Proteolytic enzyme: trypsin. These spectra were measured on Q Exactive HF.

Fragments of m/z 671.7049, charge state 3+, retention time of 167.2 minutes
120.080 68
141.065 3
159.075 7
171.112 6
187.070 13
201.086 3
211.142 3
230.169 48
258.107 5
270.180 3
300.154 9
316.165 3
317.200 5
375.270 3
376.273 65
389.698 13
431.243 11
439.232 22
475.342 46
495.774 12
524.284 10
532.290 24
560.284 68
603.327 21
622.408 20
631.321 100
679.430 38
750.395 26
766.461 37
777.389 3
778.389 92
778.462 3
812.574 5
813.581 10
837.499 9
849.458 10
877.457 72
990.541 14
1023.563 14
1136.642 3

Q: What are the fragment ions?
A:
376.273	y(1)
475.342	y(2)
622.408	y(3)
679.430	y(4)
766.461	y(5)
837.499	y(6)
1023.563	y(8)
1136.642	y(9)
317.200	b(1)
431.243	b(3)
560.284	b(4)
631.321	b(5)
778.389	b(6)
877.457	b(7)
990.541	b(8)
532.290	a(4)
603.327	a(5)
750.395	a(6)
849.458	a(7)
141.065	internal AS-H2O
159.075	internal AS
171.112	internal LG
187.070	internal GE
201.086	internal EA
258.107	internal GEA
270.180	internal VLG
300.154	internal LGE
120.080	imm. F
230.169	cleaved tag

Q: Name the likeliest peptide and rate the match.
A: [+229.1629]-SGGEAFVLGEASGFVK[+229.1629]
P(correct): 0.99

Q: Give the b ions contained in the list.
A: b1, b3, b4, b5, b6, b7 and b8.

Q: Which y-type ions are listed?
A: y1, y2, y3, y4, y5, y6, y8 and y9.